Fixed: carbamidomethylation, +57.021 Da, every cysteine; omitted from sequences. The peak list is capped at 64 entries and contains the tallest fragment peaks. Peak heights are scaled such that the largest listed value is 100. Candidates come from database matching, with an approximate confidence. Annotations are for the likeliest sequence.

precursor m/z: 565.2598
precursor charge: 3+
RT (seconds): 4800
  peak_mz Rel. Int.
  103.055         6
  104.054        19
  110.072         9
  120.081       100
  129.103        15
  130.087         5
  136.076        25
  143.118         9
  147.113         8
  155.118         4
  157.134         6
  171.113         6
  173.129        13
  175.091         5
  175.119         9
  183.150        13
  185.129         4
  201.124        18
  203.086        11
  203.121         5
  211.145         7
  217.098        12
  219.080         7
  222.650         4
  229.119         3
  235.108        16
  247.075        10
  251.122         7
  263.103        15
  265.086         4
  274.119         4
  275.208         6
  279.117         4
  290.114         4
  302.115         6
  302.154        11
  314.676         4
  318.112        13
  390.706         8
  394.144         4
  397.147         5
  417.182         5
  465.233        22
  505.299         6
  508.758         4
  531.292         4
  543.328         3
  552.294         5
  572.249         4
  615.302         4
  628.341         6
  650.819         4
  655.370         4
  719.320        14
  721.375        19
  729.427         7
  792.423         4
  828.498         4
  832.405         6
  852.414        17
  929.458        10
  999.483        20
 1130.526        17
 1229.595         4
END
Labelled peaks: 147.113 -> y(1) +K, 275.208 -> y(2) +K, 505.299 -> y(4) +TE, 721.375 -> y(6) +SE, 852.414 -> y(7) +M, 999.483 -> y(8) +F, 1130.526 -> y(9) +M, 1229.595 -> y(10) +V, 615.302 -> y(10)++, 650.819 -> y(11)++ +A, 263.103 -> b(2) +FD, 394.144 -> b(3) +M, 129.103 -> y(1)-H2O, 130.087 -> y(1)-NH3, 235.108 -> a(2), 143.118 -> int AV-CO, 171.113 -> int AV, 175.091 -> int MA-CO, 203.086 -> int MA, 219.080 -> int MS, 247.075 -> int DM, 251.122 -> int MF-CO, 279.117 -> int MF, 302.154 -> int MAV, 318.112 -> int DMA, 417.182 -> int DMAV, 104.054 -> immonium M, 120.081 -> immonium F
Peptide matches: {"FDMAVMFMSETEKK": 0.99}
Modified residues: none | Molecular formula: C74H116N16O23S3 | Theoretical neutral mass: 1692.7561 Da | Precursor mass error: +0.8 ppm | Matched intensity: 58% | Protein: RNA polymerase II-associated protein 3 (RPAP3, Q9H6T3) | Taxon: Homo sapiens | Observed mass: 1692.758 Da

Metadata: Organism(s): Homo sapiens. Experimental condition: material: kidney tissue; method: LC-MS/MS, Q Exactive HF. Protein digestion was performed with trypsin. Fragmentation method: HCD.